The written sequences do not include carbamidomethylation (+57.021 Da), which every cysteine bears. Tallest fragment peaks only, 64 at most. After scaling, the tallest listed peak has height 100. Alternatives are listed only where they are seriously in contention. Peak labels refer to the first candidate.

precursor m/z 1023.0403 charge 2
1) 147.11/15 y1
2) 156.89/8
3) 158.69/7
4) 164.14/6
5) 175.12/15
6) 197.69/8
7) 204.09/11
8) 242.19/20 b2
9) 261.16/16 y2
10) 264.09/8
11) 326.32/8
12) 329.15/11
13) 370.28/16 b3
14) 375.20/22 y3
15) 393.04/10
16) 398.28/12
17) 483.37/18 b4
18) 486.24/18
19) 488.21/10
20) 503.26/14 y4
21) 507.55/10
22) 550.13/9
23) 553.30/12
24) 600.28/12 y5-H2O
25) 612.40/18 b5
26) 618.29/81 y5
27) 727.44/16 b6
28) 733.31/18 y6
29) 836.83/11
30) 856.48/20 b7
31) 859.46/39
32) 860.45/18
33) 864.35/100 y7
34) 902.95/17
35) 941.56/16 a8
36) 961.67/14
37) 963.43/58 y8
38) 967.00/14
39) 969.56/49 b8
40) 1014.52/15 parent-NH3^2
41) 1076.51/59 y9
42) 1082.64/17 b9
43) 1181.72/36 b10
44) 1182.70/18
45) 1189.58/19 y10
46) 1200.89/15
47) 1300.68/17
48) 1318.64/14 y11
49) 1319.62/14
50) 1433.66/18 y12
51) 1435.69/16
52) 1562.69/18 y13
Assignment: IKKLEDEILVMDDQNNK [very high]
Monoisotopic mass: 2044.0511 Da
Matched intensity: 67%
Cleavages seen: 15 of 16
Species: Homo sapiens
Neutral mass: 2044.066 Da
Stretches of unproven order: I1-K2

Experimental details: Biological source: Homo sapiens. Protease used: trypsin. Which fragmentation method? HCD.